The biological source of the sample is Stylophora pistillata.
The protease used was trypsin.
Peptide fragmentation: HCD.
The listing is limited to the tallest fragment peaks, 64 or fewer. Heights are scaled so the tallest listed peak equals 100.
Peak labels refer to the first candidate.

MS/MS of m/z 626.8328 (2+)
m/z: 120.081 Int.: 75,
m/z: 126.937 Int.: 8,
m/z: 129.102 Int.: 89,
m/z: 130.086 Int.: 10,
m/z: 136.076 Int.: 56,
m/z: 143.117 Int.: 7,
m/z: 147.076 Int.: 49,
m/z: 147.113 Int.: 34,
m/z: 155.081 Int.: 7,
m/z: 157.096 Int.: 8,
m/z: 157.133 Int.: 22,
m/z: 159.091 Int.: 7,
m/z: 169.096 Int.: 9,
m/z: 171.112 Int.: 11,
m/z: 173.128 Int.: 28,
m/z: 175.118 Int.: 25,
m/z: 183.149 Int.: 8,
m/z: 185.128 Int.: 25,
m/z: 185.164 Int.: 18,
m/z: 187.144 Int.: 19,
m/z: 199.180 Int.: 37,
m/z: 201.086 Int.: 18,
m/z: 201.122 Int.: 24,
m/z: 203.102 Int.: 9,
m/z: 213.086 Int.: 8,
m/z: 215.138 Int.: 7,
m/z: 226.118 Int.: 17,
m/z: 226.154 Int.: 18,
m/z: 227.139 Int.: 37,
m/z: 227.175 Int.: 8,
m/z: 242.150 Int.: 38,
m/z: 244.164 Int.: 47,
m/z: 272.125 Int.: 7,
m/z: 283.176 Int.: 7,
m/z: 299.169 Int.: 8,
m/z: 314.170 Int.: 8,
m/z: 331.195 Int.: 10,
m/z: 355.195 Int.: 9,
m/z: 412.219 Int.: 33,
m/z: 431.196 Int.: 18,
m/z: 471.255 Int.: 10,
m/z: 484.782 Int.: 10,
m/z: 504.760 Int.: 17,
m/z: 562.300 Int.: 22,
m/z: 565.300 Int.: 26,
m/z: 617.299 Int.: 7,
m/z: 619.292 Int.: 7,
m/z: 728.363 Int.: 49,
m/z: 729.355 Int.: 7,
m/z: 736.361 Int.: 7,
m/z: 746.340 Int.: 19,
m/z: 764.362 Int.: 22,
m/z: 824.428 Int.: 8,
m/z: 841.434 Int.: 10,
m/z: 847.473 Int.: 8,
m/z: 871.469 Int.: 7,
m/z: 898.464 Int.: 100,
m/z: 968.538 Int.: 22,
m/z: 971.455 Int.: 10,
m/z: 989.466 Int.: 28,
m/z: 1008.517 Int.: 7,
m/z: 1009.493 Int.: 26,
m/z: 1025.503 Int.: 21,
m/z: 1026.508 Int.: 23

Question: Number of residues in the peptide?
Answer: 11 residues in total.

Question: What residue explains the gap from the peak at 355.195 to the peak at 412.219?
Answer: The match is glycine (G): gap 57.024, residue mass 57.021.

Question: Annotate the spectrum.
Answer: 898.464: y8, 129.102: y1-H2O, 120.081: imm F, 136.076: imm Y, 728.363: y6, 244.164: y2, 242.150: LQ internal, 227.139: b2, 147.113: y1, 412.219: b4, 1009.493: b9, 565.300: y5, 1026.508: y9, 226.154: y2-H2O, 504.760: y9-H2O^2, 171.112: GI internal, 841.434: y7, 331.195: y3, 130.086: y1-NH3, 355.195: b3, 824.428: y7-NH3, 314.170: y3-NH3, 299.169: LQG internal, 1008.517: y9-H2O, 143.117: GI-CO internal, 272.125: SSP internal

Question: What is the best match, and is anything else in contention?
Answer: (+42.01)-ALQGIYFSSPK
Conf.: 99%
Close rivals: -

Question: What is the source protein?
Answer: Beta-lactamase-like protein 3 (AWC38_SpisGene2712, A0A2B4SRE6), residues 2 to 12.

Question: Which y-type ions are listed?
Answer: y1, y2, y3, y5, y6, y7, y8 and y9.

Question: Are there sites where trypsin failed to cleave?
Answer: There are none.